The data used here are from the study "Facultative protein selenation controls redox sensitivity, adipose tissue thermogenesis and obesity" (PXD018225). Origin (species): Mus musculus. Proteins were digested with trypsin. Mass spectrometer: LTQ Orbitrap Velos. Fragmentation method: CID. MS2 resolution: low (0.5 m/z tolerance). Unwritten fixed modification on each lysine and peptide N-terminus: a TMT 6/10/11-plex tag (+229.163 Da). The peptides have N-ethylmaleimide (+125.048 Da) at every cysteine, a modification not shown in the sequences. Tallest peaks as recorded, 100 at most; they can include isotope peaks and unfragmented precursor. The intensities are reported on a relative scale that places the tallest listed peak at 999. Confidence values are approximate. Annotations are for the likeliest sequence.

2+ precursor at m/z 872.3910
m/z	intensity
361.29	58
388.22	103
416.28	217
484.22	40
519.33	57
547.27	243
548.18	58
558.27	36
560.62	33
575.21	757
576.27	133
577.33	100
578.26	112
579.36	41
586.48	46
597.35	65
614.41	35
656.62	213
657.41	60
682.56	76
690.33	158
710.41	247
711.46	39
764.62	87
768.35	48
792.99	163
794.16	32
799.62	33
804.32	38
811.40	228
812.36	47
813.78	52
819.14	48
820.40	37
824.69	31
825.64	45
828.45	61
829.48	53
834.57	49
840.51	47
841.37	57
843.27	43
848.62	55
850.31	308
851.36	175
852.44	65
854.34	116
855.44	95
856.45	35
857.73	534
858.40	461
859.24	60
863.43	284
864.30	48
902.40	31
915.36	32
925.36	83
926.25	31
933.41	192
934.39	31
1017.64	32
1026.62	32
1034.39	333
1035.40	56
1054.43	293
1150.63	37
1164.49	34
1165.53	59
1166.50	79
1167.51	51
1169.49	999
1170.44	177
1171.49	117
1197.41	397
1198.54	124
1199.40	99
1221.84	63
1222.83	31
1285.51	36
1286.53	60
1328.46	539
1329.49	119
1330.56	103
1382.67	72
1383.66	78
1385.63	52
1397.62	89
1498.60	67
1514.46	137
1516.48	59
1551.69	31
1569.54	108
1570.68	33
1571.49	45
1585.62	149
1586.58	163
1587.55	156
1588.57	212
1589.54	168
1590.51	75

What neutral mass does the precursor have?
Taking the proton mass 1.00728 off the m/z and then multiplying by 2 gives 1742.767 Da.

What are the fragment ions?
575.21 is y4 | 690.33 is y5 +D | 933.41 is y8 +GGE | 1034.39 is y9 +T | 1197.41 is y10 +Y | 1328.46 is y11 +M | 416.28 is b1 +W | 547.27 is b2 +M | 710.41 is b3 +Y | 811.40 is b4 +T | 925.36 is b6 +GG | 1054.43 is b7 +E | 1169.49 is b8 +D | 1397.62 is b9 +C | 1498.60 is b10 +T | 1569.54 is b11 +A | 558.27 is y4-NH3 | 915.36 is y8-H2O | 850.31 is b5-H2O | 1551.69 is b11-H2O | 388.22 is a1 | 519.33 is a2 | 863.43 is parent-H2O 2+ | 548.18 is b2 13C | 576.27 is y4 13C | 711.46 is b3 13C | 812.36 is b4 13C | 851.36 is b5-H2O 13C | 926.25 is b6 13C | 934.39 is y8 13C | 1035.40 is y9 13C | 1170.44 is b8 13C | 1198.54 is y10 13C | 1329.49 is y11 13C | 1570.68 is b11 13C

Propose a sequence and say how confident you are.
#1 WMYTGGEDCTAR (prob. 0.99)